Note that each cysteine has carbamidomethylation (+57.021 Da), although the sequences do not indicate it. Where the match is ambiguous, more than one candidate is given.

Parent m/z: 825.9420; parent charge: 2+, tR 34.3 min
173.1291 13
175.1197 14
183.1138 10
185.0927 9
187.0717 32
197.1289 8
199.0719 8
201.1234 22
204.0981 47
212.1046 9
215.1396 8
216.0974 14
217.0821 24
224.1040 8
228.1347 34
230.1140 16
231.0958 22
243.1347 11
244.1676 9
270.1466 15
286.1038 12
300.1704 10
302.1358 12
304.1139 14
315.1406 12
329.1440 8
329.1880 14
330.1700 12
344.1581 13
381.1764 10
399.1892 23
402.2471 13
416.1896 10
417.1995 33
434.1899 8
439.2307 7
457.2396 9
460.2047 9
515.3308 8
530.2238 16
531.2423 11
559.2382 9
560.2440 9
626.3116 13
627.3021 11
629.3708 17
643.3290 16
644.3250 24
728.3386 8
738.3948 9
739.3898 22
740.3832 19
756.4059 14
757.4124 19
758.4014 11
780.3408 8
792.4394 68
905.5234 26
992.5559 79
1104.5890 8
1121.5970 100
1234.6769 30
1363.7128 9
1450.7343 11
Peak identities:
a2	173.1291
y1	175.1197
b2-H2O	183.1138
int. SE-H2O	199.0719
b2	201.1234
int. EI-CO	215.1396
int. SE	217.0821
int. NI	228.1347
int. EI	243.1347
b3-H2O	270.1466
int. SSE-H2O	286.1038
int. SSE	304.1139
b4-H2O	399.1892
y3	402.2471
b4	417.1995
y4	515.3308
y5	629.3708
b7-H2O	728.3386
y6	792.4394
y7	905.5234
y8	992.5559
y9	1121.5970
y10	1234.6769
y11	1363.7128
Matches: {"LSSEIESIYNINIR": "secure, 99%"}
Modifications: none
Molecular formula: C72H119N19O25
Calculated mass: 1649.8625 Da
Bond coverage: 11 of 13
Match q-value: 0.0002
Observed mass: 1649.869 Da
Residues the ladder does not order: L1-S2, N12-I13

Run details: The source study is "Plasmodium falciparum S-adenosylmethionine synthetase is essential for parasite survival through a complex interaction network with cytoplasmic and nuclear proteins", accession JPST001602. Recorded for this sample: organism: Plasmodium falciparum; strain: NF54; extract: streptavidin pull-down of biotinylated proteins; method: nanoLC-MS/MS Orbitrap Exploris 480 DDA positive mode. The protease used was trypsin. Fragmentation method: HCD.